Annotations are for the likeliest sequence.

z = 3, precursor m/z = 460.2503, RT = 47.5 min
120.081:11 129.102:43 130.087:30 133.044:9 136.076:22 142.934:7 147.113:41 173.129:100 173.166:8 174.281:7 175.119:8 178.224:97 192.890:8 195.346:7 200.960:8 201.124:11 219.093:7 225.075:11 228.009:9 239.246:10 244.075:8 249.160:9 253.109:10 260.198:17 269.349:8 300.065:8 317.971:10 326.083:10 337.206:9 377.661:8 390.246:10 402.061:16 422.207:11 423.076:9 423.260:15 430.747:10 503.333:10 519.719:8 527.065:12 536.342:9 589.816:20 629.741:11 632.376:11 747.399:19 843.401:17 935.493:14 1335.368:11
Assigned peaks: 173.129 [a2]; 129.102 [y1-H2O]; 147.113 [y1]; 130.087 [y1-NH3]; 136.076 [imm Y]; 589.816 [y9^2]; 843.401 [b7]; 260.198 [y2]; 423.260 [y3]; 935.493 [y7]; 120.081 [imm F]; 201.124 [b2]; 422.207 [b7^2]; 536.342 [y4]; 337.206 [y5^2]
Best match: SLDKFDHIYIK
Est. probability: 99%
Calculated monoisotopic mass: 1377.7293 Da
Precursor mass error: -0.1 ppm
Cleavages seen: 7 of 10
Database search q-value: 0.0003
Protein: Long-chain-fatty-acid--CoA ligase (PBANKA_1239900, A0A509AMI2)
Precursor neutral mass: 1377.729 Da
Order not fixed by the main ion series: S1-L2, D3-K4, F5-D6

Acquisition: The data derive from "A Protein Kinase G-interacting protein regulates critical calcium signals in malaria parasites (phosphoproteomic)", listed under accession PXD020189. Sample species: Plasmodium berghei ANKA. Experimental condition: strain: ANKA. Protease for the digest: trypsin. Recorded on Orbitrap Fusion Lumos.